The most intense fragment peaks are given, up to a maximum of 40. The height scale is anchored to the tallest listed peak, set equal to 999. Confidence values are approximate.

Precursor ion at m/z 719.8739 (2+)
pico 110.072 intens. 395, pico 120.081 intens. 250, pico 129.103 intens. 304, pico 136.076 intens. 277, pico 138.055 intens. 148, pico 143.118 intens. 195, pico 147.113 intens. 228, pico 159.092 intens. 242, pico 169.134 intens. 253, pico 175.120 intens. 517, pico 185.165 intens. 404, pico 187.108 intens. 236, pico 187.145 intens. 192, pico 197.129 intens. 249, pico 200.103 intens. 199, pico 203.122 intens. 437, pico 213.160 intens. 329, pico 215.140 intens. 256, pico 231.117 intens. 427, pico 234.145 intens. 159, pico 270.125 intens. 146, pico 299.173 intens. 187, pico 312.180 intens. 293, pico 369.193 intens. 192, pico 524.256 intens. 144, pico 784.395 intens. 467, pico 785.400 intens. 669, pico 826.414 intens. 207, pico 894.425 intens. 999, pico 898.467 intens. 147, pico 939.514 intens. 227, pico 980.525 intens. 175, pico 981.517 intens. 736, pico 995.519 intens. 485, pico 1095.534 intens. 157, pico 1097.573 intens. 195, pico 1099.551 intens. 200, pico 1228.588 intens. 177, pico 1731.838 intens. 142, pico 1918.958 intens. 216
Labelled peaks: 175.120 [y1] | 203.122 [a2] | 231.117 [b2] | 784.395 [y7] | 980.525 [y9] | 1095.534 [y10]
First choice: MVIDPVPGTPEQR
Estimated confidence: very likely
Competing matches: n/a
Modified residues: none; Elemental formula: C62H103N17O20S; Monoisotopic mass: 1437.7286 Da; Precursor error: +3.2 ppm; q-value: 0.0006; Protein: HTH-type transcriptional regulator PuuR (puuR2, A0ABY3YYM2); Position in protein: 109-121; Taxon: Streptomyces rimosus; Precursor neutral mass: 1437.733 Da; Residues whose order the peaks leave open: M1-V2, P5-V6, P7-Q12

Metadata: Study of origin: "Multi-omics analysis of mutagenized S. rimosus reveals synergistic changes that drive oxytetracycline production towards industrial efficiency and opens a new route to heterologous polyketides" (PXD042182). The sample was taken from Streptomyces rimosus subsp. rimosus. Conditions of this sample: material: cells. Cleaved with trypsin. MS used: Q Exactive HF. Fragment peaks have been charge-reduced to 1+ wherever their charge could be determined.